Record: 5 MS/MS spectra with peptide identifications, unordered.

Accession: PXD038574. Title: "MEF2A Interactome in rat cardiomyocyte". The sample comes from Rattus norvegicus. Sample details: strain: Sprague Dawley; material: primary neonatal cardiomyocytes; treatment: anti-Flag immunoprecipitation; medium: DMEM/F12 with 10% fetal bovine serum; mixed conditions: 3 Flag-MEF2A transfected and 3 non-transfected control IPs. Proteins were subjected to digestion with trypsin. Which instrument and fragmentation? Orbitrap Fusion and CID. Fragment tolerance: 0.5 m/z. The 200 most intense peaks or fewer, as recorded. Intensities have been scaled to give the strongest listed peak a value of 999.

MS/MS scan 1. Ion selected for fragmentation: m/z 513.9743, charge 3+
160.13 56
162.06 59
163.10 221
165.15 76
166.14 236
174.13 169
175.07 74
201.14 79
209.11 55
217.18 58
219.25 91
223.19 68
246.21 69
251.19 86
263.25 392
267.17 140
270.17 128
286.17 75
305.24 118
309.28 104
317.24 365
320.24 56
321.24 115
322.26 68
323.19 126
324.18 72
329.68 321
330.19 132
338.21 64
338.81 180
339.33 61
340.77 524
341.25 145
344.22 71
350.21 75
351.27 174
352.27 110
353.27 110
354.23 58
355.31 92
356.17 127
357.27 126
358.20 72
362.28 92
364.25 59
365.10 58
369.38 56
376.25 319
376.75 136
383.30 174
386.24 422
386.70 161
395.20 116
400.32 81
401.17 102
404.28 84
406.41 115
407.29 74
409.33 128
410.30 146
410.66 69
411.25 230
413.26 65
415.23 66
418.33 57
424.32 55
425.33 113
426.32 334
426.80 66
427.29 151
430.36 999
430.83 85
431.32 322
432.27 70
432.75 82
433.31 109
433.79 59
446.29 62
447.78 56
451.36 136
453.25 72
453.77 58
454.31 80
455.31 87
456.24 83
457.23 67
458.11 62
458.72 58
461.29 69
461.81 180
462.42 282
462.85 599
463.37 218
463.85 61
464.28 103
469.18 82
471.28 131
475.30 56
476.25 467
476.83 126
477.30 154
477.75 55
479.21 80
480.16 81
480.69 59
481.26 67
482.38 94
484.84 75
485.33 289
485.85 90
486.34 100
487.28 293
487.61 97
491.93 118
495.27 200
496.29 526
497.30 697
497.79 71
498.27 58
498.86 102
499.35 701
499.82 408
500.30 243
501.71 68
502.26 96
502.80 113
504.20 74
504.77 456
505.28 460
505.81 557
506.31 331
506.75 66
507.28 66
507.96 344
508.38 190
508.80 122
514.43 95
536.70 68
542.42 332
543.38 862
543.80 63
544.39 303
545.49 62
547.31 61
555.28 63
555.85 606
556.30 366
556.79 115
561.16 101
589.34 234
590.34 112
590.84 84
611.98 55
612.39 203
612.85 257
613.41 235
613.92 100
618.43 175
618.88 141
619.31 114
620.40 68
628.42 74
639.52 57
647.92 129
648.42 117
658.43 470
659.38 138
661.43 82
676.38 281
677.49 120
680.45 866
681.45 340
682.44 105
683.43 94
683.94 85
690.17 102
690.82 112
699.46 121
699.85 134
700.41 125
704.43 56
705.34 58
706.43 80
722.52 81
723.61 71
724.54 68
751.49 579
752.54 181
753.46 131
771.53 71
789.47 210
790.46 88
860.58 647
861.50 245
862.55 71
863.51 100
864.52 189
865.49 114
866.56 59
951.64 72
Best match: (itraq8)-GNISIAHLLAAR, probability 0.99
Mods: an iTRAQ 8-plex tag on the N-terminus; Bonds covered: 9 of 11; Source protein: Protein FAM98A (Fam98a, Q5FWT1)
Assignments:
ion	m/z
y2	246.21
y3	317.24
y6(2+)	340.77
b1	362.28
y7(2+)	376.25
y4	430.36
b6(2+)	430.83
b2 or y9(2+)	476.25
b7(2+)	499.35
y5	543.38
b8(2+)	555.85
b3	589.34
b3 iso1	590.34
b9(2+)	612.39
b10(2+)	647.92
b4-H2O	658.43
b4	676.38
b4 iso1	677.49
y6	680.45
y6 iso1	681.45
y7	751.49
y7 iso1	752.54
b5-H2O	771.53
b5	789.47
b5 iso1	790.46
b6	860.58
b6 iso1	861.50
y8	864.52
y8 iso1	865.49
y9	951.64

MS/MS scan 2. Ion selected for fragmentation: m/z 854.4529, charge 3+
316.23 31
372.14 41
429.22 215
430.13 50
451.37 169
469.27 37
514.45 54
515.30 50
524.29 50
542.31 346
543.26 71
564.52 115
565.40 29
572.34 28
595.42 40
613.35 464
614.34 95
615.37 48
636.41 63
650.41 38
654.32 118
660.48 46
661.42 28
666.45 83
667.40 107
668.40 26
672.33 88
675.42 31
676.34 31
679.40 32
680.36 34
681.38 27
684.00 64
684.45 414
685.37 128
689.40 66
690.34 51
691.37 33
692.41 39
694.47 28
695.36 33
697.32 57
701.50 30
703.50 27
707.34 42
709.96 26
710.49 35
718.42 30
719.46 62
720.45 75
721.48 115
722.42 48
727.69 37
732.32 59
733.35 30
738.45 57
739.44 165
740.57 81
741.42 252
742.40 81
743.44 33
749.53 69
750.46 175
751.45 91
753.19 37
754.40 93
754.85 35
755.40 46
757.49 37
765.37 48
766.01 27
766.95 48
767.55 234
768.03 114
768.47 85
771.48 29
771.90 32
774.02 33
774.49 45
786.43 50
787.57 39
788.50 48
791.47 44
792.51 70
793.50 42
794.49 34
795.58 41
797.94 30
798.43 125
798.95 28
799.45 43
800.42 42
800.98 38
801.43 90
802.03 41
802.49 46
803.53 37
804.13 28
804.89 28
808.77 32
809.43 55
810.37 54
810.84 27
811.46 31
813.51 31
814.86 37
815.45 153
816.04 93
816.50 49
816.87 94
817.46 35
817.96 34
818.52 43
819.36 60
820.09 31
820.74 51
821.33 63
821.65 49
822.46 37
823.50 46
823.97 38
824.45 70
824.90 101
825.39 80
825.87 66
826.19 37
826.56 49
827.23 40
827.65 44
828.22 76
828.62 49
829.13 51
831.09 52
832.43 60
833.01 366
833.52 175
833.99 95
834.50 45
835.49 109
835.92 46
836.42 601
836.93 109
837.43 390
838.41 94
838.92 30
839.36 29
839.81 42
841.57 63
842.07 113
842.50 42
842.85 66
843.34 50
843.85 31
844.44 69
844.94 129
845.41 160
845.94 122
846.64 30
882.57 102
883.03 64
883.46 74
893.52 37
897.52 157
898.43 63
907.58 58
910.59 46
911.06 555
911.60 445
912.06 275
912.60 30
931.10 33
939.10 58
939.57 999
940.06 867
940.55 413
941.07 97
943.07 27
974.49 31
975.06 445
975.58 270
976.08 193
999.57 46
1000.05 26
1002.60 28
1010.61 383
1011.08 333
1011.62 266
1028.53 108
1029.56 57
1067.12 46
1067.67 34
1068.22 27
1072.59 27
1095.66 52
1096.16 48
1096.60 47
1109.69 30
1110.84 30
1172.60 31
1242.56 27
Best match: (ac)-AEEGIAAGGVMDVNTALQEVLK(itraq8), probability 0.99
Mods: acetylation on the N-terminus and an iTRAQ 8-plex tag on K22; Bonds covered: 10 of 21
Assignments:
ion	m/z
b4	429.22
b4 iso1	430.13
y1	451.37
b5	542.31
b5 iso1	543.26
y2	564.52
y2 iso1	565.40
b6	613.35
b6 iso1	614.34
b7-H2O	666.45
b7	684.45
b7 iso1	685.37
b8	741.42
b8 iso1	742.40
y11(2+)	767.55
b9	798.43
y12(2+)	833.01
y13(2+)	882.57
b10	897.52
b10 iso1	898.43
y14(2+)	911.06
y15(2+)	939.57
y16(2+)	975.06
y17(2+)	1010.61
b11	1028.53
b11 iso1	1029.56

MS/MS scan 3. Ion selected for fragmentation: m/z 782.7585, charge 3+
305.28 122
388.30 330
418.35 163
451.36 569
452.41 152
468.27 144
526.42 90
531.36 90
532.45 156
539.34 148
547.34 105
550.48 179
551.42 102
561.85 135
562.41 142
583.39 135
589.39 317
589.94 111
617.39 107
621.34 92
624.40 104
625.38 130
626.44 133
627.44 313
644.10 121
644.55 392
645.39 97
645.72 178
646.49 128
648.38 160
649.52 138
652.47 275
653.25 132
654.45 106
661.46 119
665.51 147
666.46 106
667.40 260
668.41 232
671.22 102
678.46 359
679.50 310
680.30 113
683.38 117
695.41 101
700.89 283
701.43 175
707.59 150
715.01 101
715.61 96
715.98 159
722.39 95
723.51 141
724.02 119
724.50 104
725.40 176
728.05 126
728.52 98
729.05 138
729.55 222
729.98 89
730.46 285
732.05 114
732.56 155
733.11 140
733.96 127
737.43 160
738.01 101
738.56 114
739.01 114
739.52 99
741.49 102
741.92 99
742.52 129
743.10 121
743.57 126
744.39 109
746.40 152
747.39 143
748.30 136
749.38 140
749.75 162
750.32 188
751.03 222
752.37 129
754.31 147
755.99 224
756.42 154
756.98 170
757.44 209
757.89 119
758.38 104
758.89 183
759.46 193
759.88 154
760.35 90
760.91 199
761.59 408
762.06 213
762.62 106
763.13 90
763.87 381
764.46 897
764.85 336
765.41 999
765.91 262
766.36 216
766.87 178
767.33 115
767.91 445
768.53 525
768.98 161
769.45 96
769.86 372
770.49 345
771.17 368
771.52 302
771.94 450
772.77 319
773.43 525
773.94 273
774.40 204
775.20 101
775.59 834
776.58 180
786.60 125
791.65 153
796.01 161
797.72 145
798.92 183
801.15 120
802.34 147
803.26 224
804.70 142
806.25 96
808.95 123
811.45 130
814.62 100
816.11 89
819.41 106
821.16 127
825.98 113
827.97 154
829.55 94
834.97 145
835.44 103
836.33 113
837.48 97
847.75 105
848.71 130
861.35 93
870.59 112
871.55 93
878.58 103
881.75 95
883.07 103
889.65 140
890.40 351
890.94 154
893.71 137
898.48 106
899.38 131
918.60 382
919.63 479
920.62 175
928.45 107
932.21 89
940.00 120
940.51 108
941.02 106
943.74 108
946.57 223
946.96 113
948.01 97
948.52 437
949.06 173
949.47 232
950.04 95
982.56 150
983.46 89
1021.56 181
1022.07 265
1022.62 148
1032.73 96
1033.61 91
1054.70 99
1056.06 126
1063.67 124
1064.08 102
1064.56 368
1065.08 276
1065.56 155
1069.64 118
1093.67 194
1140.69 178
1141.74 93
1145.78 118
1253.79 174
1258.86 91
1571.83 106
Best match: (itraq8)-FGDLSSASAIM(ox)GNPQVK(itraq8), probability 0.90
Mods: an iTRAQ 8-plex tag on the N-terminus, oxidation on M11 and an iTRAQ 8-plex tag on K17; Bonds covered: 14 of 16; Source protein: Hemoglobin subunit beta-2 (P11517)
Assignments:
ion	m/z
y4(2+)	388.30
y1	451.36
y2	550.48
b3	624.40
b10(2+)	627.44
y3	678.46
b11(2+)	700.89
b12(2+)	729.55
b4	737.43
y12(2+)	762.06
y4	775.59
y4 iso1	776.58
b13(2+)	786.60
b14(2+)	834.97
y5	889.65
y15(2+)	919.63
y6	946.57
b7	982.56
b7 iso1	983.46
b8	1069.64
y7	1093.67
b9	1140.69
b9 iso1	1141.74
b10	1253.79
b13	1571.83

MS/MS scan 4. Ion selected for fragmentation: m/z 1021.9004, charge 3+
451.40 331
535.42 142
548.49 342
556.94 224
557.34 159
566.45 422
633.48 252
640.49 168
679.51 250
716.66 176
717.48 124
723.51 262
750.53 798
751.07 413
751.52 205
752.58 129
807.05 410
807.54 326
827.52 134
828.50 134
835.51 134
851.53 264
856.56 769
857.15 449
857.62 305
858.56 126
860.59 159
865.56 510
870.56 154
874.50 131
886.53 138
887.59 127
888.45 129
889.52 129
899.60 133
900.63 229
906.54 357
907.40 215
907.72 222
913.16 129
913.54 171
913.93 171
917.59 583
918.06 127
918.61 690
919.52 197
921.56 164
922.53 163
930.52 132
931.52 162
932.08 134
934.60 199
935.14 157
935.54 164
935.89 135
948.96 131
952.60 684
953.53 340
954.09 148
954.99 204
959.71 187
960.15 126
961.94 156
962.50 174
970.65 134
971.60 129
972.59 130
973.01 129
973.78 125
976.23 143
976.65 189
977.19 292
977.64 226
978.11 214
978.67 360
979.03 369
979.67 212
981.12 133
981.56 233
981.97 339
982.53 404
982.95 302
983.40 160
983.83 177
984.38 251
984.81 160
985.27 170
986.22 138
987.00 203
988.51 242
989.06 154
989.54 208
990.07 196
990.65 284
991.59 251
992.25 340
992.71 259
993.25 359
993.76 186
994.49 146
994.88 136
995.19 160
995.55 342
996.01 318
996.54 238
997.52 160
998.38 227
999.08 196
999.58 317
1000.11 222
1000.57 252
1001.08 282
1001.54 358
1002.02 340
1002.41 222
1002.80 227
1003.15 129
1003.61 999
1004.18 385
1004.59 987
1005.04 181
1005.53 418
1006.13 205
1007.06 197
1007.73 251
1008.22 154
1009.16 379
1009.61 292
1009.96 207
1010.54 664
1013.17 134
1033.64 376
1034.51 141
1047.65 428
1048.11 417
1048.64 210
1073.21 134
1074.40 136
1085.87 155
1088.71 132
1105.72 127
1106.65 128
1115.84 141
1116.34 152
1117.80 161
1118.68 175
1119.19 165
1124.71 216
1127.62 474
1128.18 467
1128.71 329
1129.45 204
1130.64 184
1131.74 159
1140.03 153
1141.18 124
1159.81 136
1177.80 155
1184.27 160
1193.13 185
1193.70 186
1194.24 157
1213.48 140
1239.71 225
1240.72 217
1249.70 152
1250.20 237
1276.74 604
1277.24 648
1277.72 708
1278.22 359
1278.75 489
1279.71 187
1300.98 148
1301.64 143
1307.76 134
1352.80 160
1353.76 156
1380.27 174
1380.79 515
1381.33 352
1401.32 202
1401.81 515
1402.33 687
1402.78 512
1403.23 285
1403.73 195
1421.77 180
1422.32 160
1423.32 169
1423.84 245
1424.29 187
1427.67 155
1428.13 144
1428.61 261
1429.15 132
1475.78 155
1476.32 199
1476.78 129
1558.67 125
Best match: (itraq8)-GVAALTTDPAVQAIVLDTASDALDK(itraq8), probability 0.90
Mods: an iTRAQ 8-plex tag on the N-terminus and an iTRAQ 8-plex tag on K25; Bonds covered: 13 of 24
Assignments:
ion	m/z
y1	451.40
y2	566.45
y3	679.51
y4	750.53
b14(2+)	807.05
b15(2+)	856.56
y5	865.56
b7-H2O	900.63
b16(2+)	913.16
b7	918.61
b7 iso1	919.52
y15(2+)	932.08
y6-H2O	934.60
y6	952.60
y6 iso1	953.53
b17(2+)	970.65
b8	1033.64
b8 iso1	1034.51
y8-H2O	1106.65
y8	1124.71
y9	1239.71
y9 iso1	1240.72
b23(2+)	1249.70
y10	1352.80
y10 iso1	1353.76

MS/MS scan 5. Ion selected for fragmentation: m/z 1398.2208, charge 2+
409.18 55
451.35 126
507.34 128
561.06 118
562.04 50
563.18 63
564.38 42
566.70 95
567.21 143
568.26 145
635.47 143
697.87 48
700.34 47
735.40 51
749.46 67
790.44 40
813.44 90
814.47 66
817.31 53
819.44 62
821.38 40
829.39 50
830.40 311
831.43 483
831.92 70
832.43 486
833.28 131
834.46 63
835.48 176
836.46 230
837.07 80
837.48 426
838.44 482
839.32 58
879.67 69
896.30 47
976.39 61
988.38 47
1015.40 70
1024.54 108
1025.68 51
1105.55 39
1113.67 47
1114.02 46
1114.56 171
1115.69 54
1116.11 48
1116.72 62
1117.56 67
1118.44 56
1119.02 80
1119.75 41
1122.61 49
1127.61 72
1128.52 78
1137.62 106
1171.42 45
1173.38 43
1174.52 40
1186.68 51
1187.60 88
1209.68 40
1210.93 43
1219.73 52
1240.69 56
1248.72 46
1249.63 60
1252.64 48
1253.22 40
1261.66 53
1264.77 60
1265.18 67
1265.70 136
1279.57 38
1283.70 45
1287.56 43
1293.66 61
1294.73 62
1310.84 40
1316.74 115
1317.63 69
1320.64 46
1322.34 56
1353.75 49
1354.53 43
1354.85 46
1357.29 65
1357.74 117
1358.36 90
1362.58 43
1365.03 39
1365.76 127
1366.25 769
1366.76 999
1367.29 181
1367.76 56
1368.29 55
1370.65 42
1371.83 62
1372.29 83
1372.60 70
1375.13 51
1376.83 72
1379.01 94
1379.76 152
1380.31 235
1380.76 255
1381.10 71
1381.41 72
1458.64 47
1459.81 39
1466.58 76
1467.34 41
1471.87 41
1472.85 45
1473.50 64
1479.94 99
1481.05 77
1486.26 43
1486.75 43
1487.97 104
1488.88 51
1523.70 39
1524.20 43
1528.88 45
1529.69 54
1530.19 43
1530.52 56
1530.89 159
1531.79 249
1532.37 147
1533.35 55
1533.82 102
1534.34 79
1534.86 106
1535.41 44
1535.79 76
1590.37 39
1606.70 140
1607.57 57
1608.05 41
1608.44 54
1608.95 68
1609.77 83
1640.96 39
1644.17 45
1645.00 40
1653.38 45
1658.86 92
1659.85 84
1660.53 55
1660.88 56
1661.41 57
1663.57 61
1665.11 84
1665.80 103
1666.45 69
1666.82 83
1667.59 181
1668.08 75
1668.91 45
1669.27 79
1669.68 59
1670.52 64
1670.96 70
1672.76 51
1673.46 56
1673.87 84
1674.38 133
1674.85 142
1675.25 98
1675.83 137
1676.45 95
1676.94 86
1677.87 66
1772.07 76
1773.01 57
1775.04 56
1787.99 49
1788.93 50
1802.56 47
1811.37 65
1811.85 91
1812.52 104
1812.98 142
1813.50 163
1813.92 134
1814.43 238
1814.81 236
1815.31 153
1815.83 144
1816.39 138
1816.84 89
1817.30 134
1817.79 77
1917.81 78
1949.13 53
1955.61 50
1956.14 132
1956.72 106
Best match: (itraq8)-SDLEM(ox)QYETLQEELMALK(itraq8), probability 0.90
Mods: an iTRAQ 8-plex tag on the N-terminus, oxidation on M5 and an iTRAQ 8-plex tag on K18; Bonds covered: 11 of 17; Source protein: Keratin, type I cytoskeletal 9 (KRT9, P35527)
Assignments:
ion	m/z
y1	451.35
b2	507.34
y3	635.47
y5	879.67
b5	896.30
b6	1024.54
b6 iso1	1025.68
y7	1137.62
b7	1187.60
y8-NH3	1248.72
y8	1265.70
b8	1316.74
b8 iso1	1317.63
y9	1379.01
y10	1479.94
y10 iso1	1481.05
b10	1530.89
y11	1608.95
y11 iso1	1609.77
b11	1658.86
b11 iso1	1659.85
y12	1772.07
y12 iso1	1773.01